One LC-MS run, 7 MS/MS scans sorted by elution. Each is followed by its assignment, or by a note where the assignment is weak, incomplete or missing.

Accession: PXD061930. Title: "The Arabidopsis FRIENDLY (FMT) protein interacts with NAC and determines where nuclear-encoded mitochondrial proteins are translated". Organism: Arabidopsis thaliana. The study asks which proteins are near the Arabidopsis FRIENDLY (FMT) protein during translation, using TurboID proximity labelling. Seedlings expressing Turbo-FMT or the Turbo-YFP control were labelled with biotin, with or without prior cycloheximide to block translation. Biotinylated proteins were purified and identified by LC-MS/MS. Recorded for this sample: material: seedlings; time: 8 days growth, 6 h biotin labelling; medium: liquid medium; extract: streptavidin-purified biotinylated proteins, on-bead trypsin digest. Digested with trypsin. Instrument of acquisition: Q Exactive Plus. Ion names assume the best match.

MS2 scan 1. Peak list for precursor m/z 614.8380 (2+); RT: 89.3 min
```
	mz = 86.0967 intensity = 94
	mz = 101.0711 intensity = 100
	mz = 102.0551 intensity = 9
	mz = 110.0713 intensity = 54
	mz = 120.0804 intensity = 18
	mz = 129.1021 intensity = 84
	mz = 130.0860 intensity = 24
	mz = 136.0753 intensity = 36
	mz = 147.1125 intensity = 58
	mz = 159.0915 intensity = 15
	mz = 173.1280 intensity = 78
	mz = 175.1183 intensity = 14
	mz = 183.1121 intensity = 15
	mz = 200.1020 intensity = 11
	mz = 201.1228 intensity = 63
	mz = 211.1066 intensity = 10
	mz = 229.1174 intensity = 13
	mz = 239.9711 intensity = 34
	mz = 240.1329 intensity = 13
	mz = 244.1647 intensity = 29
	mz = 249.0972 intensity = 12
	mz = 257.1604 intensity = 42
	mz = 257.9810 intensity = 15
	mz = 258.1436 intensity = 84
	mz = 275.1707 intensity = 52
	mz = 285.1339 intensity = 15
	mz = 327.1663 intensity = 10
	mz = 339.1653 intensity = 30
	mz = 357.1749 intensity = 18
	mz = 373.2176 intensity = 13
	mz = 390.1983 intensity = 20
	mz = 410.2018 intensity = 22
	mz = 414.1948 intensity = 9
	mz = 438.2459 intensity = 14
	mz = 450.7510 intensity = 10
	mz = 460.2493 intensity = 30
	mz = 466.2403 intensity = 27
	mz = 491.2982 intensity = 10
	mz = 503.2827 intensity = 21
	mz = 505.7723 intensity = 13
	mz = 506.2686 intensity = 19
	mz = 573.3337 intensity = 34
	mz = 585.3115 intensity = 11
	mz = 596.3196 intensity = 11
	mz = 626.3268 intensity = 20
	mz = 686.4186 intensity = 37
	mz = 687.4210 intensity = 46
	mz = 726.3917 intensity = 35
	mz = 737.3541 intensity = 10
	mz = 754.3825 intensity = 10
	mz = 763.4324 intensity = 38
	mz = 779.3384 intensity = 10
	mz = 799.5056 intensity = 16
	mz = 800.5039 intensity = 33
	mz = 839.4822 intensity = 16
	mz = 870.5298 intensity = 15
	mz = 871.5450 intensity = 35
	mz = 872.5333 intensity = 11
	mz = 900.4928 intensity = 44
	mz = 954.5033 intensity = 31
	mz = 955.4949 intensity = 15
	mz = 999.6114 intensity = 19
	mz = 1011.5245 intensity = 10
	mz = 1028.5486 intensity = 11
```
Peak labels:
147.1125 → y1 +K
275.1707 → y2 +Q
390.1983 → y3 +D
503.2827 → y4 +L
763.4324 → y6 +FL
900.4928 → y7 +H
450.7510 → y7^2+
1028.5486 → y8 +Q
201.1228 → b2 +SL
466.2403 → b4 +QH
726.3917 → b6 +FL
839.4822 → b7 +L
954.5033 → b8 +D
129.1021 → y1-H2O
130.0860 → y1-NH3
257.1604 → y2-H2O
258.1436 → y2-NH3
373.2176 → y6-H2O^2+
1011.5245 → y8-NH3
505.7723 → y8-H2O^2+
506.2686 → y8-NH3^2+
183.1121 → b2-H2O
173.1280 → a2
438.2459 → a4
285.1339 → HF internal
86.0967 → immonium L/I
101.0711 → immonium Q
110.0713 → immonium H
120.0804 → immonium F
Rank 1: SLQHFLLDQK
Est. probability: 0.99
Elemental formula: C56H89N15O16 | Monoisotopic mass: 1227.6612 Da | Share of listed intensity explained: 62% | Precursor neutral mass: 1227.661 Da
Another precursor seems to contribute: EVQALILSPTR (2+), giving y1 175.1183, b2 229.1174, b3 357.1749, y4 460.2493, y5 573.3337, y6 686.4186, y7 799.5056

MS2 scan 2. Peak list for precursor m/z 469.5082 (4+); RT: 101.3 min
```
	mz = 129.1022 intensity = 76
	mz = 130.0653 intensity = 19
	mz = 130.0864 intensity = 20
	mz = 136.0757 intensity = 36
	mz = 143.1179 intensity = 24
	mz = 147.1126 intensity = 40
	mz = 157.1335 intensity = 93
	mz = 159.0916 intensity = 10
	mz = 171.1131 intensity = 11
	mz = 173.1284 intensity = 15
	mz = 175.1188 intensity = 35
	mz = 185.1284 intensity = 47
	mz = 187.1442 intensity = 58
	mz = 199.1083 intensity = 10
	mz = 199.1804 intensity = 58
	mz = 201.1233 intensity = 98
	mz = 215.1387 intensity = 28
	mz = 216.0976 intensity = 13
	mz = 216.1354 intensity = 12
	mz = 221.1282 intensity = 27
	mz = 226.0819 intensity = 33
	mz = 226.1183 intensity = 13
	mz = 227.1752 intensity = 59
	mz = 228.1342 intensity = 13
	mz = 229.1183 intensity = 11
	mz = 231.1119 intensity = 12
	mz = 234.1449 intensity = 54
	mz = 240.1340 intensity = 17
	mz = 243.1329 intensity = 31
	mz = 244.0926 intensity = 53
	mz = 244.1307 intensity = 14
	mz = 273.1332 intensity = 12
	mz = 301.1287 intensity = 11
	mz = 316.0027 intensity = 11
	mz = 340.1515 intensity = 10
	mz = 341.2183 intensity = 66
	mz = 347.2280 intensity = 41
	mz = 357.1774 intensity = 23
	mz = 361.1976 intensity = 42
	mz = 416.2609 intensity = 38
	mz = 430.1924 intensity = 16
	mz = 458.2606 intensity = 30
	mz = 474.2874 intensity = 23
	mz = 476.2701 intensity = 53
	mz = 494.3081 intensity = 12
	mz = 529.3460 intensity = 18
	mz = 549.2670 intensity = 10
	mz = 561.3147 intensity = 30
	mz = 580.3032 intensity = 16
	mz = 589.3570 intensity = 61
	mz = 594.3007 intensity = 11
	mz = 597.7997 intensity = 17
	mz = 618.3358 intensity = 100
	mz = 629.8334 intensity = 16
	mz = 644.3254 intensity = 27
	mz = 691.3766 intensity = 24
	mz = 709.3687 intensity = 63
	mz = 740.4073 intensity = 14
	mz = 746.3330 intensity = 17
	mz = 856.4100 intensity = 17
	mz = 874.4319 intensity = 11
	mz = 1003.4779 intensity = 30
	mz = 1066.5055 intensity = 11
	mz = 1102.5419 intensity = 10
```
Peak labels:
147.1126 → y1 +K
234.1449 → y2 +S
347.2280 → y3 +L
476.2701 → y4 +E
589.3570 → y5 +L
185.1284 → b2 +AL
594.3007 → b10^2+
129.1022 → y1-H2O
130.0864 → y1-NH3
216.1354 → y2-H2O
458.2606 → y4-H2O
691.3766 → b12-H2O^2+
157.1335 → a2
746.3330 → PKEDEF internal
Rank 1: ALEKPKEDEFVLELSK
Est. probability: 0.90
Elemental formula: C85H139N19O28 | Monoisotopic mass: 1874.0037 Da | Share of listed intensity explained: 30% | Precursor neutral mass: 1874.004 Da

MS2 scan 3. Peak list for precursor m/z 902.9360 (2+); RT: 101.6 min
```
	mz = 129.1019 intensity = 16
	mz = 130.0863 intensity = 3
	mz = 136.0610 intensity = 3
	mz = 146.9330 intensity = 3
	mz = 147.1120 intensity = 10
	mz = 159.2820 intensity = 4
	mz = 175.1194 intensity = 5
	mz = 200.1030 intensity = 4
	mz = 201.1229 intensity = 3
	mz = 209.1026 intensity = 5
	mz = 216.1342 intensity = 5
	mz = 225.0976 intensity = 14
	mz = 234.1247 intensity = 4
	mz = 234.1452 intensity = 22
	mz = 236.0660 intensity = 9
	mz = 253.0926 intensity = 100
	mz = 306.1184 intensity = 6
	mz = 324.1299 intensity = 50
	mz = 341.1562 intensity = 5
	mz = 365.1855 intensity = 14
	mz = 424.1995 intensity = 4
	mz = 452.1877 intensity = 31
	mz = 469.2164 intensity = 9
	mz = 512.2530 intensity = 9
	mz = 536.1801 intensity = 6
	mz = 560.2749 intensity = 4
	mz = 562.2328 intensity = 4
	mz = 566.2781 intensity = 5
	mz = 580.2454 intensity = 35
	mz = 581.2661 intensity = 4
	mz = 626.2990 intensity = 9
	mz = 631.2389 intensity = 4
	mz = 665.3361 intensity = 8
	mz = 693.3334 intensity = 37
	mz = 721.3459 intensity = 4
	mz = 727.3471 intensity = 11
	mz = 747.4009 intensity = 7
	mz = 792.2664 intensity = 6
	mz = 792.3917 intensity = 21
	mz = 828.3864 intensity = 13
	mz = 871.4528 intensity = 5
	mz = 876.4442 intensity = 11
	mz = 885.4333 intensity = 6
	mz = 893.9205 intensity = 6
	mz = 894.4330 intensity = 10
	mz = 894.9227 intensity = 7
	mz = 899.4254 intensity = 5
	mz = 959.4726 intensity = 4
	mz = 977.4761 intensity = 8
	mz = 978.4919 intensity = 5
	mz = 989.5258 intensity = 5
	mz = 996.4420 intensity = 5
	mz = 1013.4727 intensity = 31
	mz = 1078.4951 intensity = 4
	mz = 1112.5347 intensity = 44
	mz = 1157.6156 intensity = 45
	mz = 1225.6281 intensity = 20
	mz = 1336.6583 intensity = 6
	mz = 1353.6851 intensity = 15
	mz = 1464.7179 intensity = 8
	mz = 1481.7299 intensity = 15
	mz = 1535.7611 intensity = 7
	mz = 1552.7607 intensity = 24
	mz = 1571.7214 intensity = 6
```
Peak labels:
147.1120 → y1 +K
234.1452 → y2 +S
365.1855 → y3 +M
512.2530 → y4 +F
626.2990 → y5 +N
727.3471 → y6 +T
828.3864 → y7 +T
899.4254 → y8 +A
1013.4727 → y9 +N
1112.5347 → y10 +V
1225.6281 → y11 +I
1353.6851 → y12 +Q
1481.7299 → y13 +Q
1552.7607 → y14 +A
253.0926 → b2 +DH
324.1299 → b3 +A
452.1877 → b4 +Q
580.2454 → b5 +Q
693.3334 → b6 +I
792.3917 → b7 +V
977.4761 → b9 +NA
1571.7214 → b14
129.1019 → y1-H2O
130.0863 → y1-NH3
216.1342 → y2-H2O
996.4420 → y9-NH3
1336.6583 → y12-NH3
1464.7179 → y13-NH3
1535.7611 → y14-NH3
306.1184 → b3-H2O
562.2328 → b5-H2O
959.4726 → b9-H2O
225.0976 → a2
665.3361 → a6
893.9205 → parent-H2O^2+
894.4330 → parent-NH3^2+
200.1030 → AQ internal
209.1026 → HA internal
Rank 1: DHAQQIVNATTNFMSK
Est. probability: 0.99
Elemental formula: C76H121N23O26S | Monoisotopic mass: 1803.8574 Da | Share of listed intensity explained: 78% | Precursor neutral mass: 1803.857 Da

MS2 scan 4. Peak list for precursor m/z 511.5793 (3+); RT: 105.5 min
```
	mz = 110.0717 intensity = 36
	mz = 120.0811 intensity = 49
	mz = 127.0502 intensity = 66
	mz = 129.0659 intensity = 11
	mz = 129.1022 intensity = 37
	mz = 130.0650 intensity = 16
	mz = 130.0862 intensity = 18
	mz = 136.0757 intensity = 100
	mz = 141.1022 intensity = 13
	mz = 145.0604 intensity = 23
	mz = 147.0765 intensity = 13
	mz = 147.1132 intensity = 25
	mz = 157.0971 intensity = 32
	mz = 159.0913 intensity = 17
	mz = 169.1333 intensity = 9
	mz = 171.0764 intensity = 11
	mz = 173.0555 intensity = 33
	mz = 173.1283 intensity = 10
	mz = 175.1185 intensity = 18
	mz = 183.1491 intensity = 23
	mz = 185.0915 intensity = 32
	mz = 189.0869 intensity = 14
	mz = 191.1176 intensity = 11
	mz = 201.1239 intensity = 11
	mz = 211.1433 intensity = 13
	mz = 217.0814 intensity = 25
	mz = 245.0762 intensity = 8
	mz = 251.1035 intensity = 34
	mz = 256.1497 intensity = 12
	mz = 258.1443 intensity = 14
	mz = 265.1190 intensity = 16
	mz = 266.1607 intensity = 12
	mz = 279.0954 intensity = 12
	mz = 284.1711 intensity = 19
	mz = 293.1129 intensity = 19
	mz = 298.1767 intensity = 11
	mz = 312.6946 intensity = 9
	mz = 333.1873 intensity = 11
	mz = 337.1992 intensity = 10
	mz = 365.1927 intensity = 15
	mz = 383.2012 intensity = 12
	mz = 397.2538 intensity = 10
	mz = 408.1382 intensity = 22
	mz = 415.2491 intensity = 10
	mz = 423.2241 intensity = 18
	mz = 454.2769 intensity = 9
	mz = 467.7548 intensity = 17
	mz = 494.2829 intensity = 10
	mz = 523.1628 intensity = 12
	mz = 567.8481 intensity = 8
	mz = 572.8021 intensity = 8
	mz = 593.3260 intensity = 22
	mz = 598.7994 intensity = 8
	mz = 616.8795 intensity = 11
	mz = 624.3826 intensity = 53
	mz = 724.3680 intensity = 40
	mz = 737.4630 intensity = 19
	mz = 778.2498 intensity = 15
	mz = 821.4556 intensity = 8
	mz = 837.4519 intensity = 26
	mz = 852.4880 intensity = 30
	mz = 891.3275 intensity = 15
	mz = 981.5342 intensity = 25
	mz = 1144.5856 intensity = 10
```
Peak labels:
147.1132 → y1 +K
284.1711 → y2 +H
397.2538 → y3 +L
454.2769 → y4 +G
256.1497 → y5^2+ +G
624.3826 → y6 +L
312.6946 → y6^2+
737.4630 → y7 +L
852.4880 → y8 +D
981.5342 → y9 +E
1144.5856 → y10 +Y
572.8021 → y10^2+
173.0555 → b2 +GD
129.1022 → y1-H2O
130.0862 → y1-NH3
266.1607 → y2-H2O
778.2498 → b7-H2O
891.3275 → b8-H2O
145.0604 → a2
365.1927 → GGLH internal
408.1382 → DYE internal
523.1628 → DYED internal
110.0717 → immonium H
136.0757 → immonium Y
Rank 1: GDTDYEDLLGGLHK
Est. probability: 0.99
Elemental formula: C66H101N17O25 | Monoisotopic mass: 1531.7155 Da | Share of listed intensity explained: 44% | Precursor neutral mass: 1531.716 Da

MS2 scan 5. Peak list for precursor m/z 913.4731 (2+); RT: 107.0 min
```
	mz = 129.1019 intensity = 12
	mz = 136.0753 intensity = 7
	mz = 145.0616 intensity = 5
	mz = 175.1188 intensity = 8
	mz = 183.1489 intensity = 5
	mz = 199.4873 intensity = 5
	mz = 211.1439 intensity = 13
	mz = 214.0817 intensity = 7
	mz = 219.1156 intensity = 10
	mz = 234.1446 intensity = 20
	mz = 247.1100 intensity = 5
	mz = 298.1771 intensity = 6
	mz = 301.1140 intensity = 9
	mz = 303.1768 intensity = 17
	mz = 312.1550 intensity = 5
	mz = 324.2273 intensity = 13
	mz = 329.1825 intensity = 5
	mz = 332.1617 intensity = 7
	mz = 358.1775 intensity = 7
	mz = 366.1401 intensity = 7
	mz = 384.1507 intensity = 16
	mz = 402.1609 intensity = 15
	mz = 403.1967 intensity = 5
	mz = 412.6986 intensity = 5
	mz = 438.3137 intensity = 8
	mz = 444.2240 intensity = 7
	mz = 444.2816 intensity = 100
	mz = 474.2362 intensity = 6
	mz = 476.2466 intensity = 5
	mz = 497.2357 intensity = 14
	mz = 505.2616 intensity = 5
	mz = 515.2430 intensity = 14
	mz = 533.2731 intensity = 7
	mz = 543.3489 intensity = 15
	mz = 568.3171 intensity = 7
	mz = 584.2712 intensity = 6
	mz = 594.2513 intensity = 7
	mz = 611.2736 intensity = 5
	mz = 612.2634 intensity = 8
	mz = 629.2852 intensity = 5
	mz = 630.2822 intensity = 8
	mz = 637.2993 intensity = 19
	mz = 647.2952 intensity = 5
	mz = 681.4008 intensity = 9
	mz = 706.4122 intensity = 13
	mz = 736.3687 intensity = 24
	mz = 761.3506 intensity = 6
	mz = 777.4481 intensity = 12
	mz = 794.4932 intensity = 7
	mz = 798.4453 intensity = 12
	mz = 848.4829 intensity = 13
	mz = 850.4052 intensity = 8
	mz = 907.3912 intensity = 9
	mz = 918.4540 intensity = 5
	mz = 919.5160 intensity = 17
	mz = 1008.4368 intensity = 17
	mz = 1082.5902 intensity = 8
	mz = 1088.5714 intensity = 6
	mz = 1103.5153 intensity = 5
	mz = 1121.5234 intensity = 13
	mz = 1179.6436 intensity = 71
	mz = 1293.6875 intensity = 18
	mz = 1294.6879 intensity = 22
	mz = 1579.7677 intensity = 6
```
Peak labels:
234.1446 → y2 +SK
444.2816 → y4 +PL
543.3489 → y5 +V
706.4122 → y6 +Y
777.4481 → y7 +A
848.4829 → y8 +A
919.5160 → y9 +A
1082.5902 → y10 +Y
1179.6436 → y11 +P
1293.6875 → y12 +N
145.0616 → b2 +SG
647.2952 → b7
129.1019 → y1-H2O
214.0817 → b3-H2O
301.1140 → b4-H2O
402.1609 → b5-H2O
515.2430 → b6-H2O
629.2852 → b7-H2O
630.2822 → b7-NH3
1103.5153 → b12-NH3
183.1489 → PL-CO internal
211.1439 → PL internal
298.1771 → PLS internal
329.1825 → TLN internal
332.1617 → PYA internal
403.1967 → PYAA internal
474.2362 → PYAAA internal
637.2993 → PYAAAY internal
136.0753 → immonium Y
1294.6879 → y12 isotope
Rank 1: SGSSTLNPYAAAYVPLSK
Est. probability: 0.99
Elemental formula: C82H128N20O27 | Monoisotopic mass: 1824.9258 Da | Share of listed intensity explained: 61% | From protein: Polyadenylate-binding protein-interacting protein 6 (CID6, Q6NQH9) | Precursor neutral mass: 1824.932 Da

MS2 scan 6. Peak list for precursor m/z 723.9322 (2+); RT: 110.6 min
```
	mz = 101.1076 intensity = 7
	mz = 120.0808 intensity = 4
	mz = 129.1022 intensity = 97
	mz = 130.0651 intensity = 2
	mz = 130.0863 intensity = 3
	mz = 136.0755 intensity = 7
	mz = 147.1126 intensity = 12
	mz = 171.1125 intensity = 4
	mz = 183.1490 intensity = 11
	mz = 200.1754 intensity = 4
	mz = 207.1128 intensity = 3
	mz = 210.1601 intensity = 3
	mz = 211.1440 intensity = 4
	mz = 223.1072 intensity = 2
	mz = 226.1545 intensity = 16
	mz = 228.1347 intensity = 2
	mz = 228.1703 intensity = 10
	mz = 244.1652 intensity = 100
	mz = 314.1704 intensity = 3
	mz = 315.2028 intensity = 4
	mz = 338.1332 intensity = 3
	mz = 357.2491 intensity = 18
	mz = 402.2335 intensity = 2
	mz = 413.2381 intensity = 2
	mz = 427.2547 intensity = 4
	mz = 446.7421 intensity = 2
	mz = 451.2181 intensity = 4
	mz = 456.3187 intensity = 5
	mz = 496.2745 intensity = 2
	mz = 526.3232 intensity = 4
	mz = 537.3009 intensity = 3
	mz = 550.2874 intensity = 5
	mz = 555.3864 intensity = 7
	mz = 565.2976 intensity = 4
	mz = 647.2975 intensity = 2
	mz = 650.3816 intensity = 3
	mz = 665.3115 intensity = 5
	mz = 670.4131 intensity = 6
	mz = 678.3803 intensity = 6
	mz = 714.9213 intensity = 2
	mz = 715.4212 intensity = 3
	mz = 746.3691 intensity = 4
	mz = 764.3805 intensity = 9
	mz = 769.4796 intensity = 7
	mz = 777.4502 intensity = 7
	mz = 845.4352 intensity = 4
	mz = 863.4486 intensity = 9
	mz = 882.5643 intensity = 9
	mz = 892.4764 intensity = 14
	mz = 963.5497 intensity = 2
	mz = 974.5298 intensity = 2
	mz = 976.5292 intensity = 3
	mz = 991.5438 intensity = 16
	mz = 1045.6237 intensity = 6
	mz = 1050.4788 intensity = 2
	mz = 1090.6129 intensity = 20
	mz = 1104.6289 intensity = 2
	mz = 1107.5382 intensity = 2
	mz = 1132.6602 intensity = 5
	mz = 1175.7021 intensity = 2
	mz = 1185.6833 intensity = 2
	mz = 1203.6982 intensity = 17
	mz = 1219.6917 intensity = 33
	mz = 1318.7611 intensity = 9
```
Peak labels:
147.1126 → y1 +K
244.1652 → y2 +P
357.2491 → y3 +L
456.3187 → y4 +V
555.3864 → y5 +V
670.4131 → y6 +D
769.4796 → y7 +V
882.5643 → y8 +L
1045.6237 → y9 +Y
1132.6602 → y10 +S
1219.6917 → y11 +S
1318.7611 → y12 +V
228.1703 → b2 +KV
315.2028 → b3 +S
402.2335 → b4 +S
565.2976 → b5 +Y
678.3803 → b6 +L
777.4502 → b7 +V
892.4764 → b8 +D
446.7421 → b8^2+
991.5438 → b9 +V
496.2745 → b9^2+
1090.6129 → b10 +V
1203.6982 → b11 +L
129.1022 → y1-H2O
130.0863 → y1-NH3
226.1545 → y2-H2O
210.1601 → b2-H2O
211.1440 → b2-NH3
537.3009 → b10-NH3^2+
1185.6833 → b11-H2O
101.1076 → a1
200.1754 → a2
650.3816 → a6
963.5497 → a9
1175.7021 → a11
714.9213 → parent-H2O^2+
715.4212 → parent-NH3^2+
314.1704 → VDV internal
338.1332 → SSY internal
413.2381 → VDVV internal
427.2547 → LVDV internal
451.2181 → SSYL internal
136.0755 → immonium Y
Rank 1: KVSSYLVDVVLPK
Est. probability: 0.99
Elemental formula: C68H115N15O19 | Monoisotopic mass: 1445.8494 Da | Share of listed intensity explained: 86% | Precursor neutral mass: 1445.850 Da

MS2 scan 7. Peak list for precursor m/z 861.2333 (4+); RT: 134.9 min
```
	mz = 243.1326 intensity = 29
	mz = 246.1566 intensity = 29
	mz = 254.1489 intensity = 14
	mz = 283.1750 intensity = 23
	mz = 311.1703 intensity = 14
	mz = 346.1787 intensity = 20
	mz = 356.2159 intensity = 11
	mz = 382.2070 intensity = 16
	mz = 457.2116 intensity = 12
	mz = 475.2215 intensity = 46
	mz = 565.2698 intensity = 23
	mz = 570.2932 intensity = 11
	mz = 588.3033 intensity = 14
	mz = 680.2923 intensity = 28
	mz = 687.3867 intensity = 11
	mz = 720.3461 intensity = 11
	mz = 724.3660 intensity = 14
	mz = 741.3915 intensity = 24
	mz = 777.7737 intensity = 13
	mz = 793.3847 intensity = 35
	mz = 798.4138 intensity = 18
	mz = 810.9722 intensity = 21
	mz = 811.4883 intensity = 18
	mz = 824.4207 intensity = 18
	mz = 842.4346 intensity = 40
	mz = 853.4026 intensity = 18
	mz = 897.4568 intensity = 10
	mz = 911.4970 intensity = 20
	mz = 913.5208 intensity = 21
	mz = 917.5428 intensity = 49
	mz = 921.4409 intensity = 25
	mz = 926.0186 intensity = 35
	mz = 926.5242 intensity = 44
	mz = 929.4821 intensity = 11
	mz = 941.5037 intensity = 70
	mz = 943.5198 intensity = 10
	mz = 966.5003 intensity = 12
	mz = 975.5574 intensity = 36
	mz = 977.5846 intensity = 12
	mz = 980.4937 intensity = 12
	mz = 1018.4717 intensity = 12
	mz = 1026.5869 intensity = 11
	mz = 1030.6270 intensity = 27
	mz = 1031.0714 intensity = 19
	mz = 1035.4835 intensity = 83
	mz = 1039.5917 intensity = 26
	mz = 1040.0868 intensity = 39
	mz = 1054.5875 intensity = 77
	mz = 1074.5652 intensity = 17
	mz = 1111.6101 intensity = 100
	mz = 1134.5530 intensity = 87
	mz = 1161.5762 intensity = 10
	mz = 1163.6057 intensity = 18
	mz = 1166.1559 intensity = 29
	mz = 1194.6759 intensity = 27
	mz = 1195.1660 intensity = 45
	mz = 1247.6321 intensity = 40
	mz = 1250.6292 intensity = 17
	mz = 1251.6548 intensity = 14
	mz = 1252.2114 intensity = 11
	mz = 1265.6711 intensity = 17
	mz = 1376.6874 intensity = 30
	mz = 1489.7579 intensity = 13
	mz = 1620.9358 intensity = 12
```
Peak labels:
917.5428 → y8
1030.6270 → y9 +L
1620.9358 → y14
810.9722 → y14^2+
926.0186 → y16^2+ +TE
975.5574 → y17^2+ +V
1039.5917 → y18^2+ +Q
1166.1559 → y21^2+ +PGV
777.7737 → y21^3+
1194.6759 → y22^2+ +G
741.3915 → b6
842.4346 → b7 +T
941.5037 → b8 +V
1054.5875 → b9 +L
1111.6101 → b10 +G
1265.6711 → b12 +PG
911.4970 → b17^2+
1031.0714 → y18-NH3^2+
724.3660 → b6-NH3
824.4207 → b7-H2O
1026.5869 → a9
243.1326 → EL internal
254.1489 → PGV internal
311.1703 → GPGV internal
382.2070 → PGVQ internal
926.5242 → y16^2+ isotope
1040.0868 → y18^2+ isotope
Rank 1: LRNELDTVLGPGVQVTEPDLHKLPYLQAVVK
Est. probability: 0.45
Lower-ranked matches: LRNEIDTVLGPGVQVTEPDLHKLPYLQAVVK (prob. 0.45)
I/L variants: identical fragment masses.
Precursor neutral mass: 3440.904 Da
Another precursor seems to contribute: TMLEIVNQLDGFDAR (2+), giving y2 246.1566, b3 346.1787, b4 475.2215, y5 565.2698, b5 588.3033, y7 793.3847, y8 921.4409, y9 1035.4835, y10 1134.5530, y11 1247.6321, y12 1376.6874, y13 1489.7579